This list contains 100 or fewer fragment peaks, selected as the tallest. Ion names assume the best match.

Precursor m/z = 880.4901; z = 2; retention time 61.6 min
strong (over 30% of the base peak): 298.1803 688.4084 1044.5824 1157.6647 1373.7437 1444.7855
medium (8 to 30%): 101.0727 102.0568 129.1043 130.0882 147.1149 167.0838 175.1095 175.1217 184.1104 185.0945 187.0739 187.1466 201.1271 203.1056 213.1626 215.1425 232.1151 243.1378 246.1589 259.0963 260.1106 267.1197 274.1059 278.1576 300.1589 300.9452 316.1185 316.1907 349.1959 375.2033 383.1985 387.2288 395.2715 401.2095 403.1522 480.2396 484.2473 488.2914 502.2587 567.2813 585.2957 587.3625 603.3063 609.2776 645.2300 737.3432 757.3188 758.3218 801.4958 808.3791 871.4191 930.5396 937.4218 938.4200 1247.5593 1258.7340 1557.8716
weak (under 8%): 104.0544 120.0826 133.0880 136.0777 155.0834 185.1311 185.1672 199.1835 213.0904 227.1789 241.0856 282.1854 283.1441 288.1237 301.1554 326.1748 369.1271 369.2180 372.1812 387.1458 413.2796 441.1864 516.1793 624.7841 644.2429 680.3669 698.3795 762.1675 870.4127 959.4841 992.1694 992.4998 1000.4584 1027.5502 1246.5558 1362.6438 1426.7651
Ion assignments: y1 +R (175.1217); y2 +A (246.1589); y3 +E (375.2033); y4 +L (488.2914); y5 +V (587.3625); y6 +T (688.4084); y7 +I (801.4958); y8 +E (930.5396); y9 +N (1044.5824); y10 +I (1157.6647); y12 +DT (1373.7437); y13 +A (1444.7855); y14 +L (1557.8716); b2 +TT (203.1056); b3 +L (316.1907); b4 +A (387.2288); b5 +D (502.2587); b6 +T (603.3063); b9 +INE (959.4841); y9-NH3 (1027.5502); y13-H2O (1426.7651); b2-H2O (185.0945); b3-H2O (298.1803); b4-H2O (369.2180); b5-H2O (484.2473); b6-H2O (585.2957); b7-H2O (698.3795); a2 (175.1095); internal LA (185.1311); internal VL-CO (185.1672); internal AD (187.0739); internal TL-CO (187.1466); internal TV (201.1271); internal VL (213.1626); internal TL (215.1425); internal EI (243.1378); internal ADT (288.1237); internal LAD (300.1589); internal TLAD (401.2095); imm. E (102.0568)
Proposed peptides: {"TTLADTINEITVLEAR": "99%"}
PTMs: none
Order not fixed by the main ion series: none

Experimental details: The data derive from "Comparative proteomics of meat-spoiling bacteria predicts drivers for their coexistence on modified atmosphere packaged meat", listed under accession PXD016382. The sample: material: bacterial cells; medium: meat simulation medium; time: exponential growth phase. Proteins were proteolysed with trypsin. Setup: Q Exactive HF-X, HCD.